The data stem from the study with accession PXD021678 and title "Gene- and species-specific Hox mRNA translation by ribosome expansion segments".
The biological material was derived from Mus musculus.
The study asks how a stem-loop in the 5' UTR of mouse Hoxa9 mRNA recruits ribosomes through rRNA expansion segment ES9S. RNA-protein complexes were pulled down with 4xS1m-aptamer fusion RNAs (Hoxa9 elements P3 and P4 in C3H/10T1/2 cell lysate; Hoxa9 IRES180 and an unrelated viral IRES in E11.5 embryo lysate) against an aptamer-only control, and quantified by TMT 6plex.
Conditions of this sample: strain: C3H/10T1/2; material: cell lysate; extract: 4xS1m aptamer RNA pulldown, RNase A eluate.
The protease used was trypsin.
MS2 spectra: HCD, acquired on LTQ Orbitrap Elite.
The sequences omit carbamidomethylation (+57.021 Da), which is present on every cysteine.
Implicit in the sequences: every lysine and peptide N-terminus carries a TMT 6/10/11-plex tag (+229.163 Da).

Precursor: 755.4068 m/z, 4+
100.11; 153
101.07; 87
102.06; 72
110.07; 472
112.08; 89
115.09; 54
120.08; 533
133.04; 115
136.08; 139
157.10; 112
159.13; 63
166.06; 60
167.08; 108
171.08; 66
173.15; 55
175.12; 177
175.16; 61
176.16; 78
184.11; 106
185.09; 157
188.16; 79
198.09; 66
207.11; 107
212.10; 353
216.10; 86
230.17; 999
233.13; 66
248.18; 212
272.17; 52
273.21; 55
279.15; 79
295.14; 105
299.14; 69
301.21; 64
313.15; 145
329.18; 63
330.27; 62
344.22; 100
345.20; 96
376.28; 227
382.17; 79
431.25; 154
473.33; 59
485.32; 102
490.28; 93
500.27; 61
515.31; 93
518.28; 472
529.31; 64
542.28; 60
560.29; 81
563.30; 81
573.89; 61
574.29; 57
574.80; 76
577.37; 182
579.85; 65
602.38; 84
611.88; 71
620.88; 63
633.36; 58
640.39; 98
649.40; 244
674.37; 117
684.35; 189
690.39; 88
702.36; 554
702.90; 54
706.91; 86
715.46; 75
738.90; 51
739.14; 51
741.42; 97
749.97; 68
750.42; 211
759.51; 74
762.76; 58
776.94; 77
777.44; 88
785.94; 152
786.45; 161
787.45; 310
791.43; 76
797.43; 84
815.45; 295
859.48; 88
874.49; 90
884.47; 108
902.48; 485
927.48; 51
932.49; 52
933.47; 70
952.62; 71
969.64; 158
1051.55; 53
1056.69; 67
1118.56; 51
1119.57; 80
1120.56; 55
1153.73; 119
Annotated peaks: 175.12 y1 | 759.51 y5 | 969.64 y7 | 485.32 y7²⁺ | 1153.73 y9 | 577.37 y9²⁺ | 620.88 y10²⁺ | 649.40 y11²⁺ | 706.91 y12²⁺ | 750.42 y13²⁺ | 785.94 y14²⁺ | 859.48 y15²⁺ | 344.22 b1 | 431.25 b2 | 518.28 b3 | 702.36 b5 | 815.45 b6 | 902.48 b7 | 952.62 y7-NH3 | 611.88 y10-H2O²⁺ | 640.39 y11-H2O²⁺ | 741.42 y13-H2O²⁺ | 776.94 y14-H2O²⁺ | 777.44 y14-NH3²⁺ | 500.27 b3-H2O | 684.35 b5-H2O | 797.43 b6-H2O | 884.47 b7-H2O | 490.28 a3 | 674.37 a5 | 787.45 a6 | 874.49 a7 | 157.10 internal-SP-CO | 167.08 internal-SP-H2O | 184.11 internal-PN-CO | 185.09 internal-SP | 198.09 internal-NT-H2O | 212.10 internal-PN | 216.10 internal-NT | 295.14 internal-PNT-H2O | 299.14 internal-SPN | 313.15 internal-PNT | 120.08 F immonium | 230.17 intact tag | 786.45 y14²⁺ 13C
Top hit: NSSPSISPNTSFASDGSPSPLGGIKR (0.99)
Modifications: only the fixed ones
Elemental formula: C124[13C]8H214N34[15N]2O44
Precursor mass error: +5.2 ppm
Cleavages seen: 16 of 25
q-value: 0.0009
Protein match: 5'-3' exoribonuclease 2 (Xrn2, Q9DBR1)
Location: 469-494
Measured neutral mass: 3017.598 Da